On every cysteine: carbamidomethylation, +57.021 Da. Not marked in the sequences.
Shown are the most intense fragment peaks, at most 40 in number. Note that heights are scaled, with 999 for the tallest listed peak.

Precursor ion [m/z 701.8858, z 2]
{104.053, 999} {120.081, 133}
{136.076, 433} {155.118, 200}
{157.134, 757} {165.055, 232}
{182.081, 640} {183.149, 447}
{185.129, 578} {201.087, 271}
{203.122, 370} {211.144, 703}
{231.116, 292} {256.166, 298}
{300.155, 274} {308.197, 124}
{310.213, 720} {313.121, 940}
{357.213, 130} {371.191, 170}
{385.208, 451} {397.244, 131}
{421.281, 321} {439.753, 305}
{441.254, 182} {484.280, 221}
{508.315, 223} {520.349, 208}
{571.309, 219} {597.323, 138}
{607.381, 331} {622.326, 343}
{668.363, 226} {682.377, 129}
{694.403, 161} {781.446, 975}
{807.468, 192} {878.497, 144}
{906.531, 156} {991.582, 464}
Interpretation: AIAEVSPLPIVMY (high, 99%)
Chemical formula: C66H107N13O18S | Monoisotopic mass: 1401.7578 Da | Error: -0.5 ppm | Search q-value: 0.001 | Species: Segatella baroniae | Peptide ends: one end was not made by the enzyme | Order not fixed by the main ion series: A1-I2
Fragment matches: 104.053 = immonium M, 136.076 = immonium Y, 157.134 = a2, 182.081 = y1, 183.149 = int. PL-CO, 185.129 = b2, 201.087 = int. AE, 203.122 = int. VM-CO, 211.144 = int. PL, 231.116 = int. VM, 256.166 = b3, 300.155 = int. AEV, 308.197 = int. PLP, 310.213 = int. PIV, 313.121 = y2, 357.213 = a4, 385.208 = b4, 397.244 = int. VSPL, 421.281 = int. PLPI, 441.254 = int. PIVM, 484.280 = b5, 520.349 = int. PLPIV, 571.309 = b6, 622.326 = y5, 668.363 = b7, 781.446 = b8, 878.497 = b9, 991.582 = b10

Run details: The sample was sourced from Segatella baroniae B14. Experimental condition: strain: B14; material: cells; medium: M2-B. The digestion used trypsin. Instrument used: Q Exactive HF. Fragmentation used: HCD.